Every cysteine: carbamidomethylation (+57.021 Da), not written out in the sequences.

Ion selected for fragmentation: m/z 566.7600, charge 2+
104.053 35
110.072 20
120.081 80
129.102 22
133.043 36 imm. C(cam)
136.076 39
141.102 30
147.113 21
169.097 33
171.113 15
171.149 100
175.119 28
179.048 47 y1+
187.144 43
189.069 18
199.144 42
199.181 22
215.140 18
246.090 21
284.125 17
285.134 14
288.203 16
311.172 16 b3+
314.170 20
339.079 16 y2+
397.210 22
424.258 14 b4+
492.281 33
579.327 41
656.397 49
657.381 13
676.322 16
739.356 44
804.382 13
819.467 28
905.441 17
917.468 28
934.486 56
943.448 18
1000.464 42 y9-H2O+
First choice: NPVILADACC [likely]

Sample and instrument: The protein sample was treated with trypsin for digestion. Peptide fragmentation: HCD.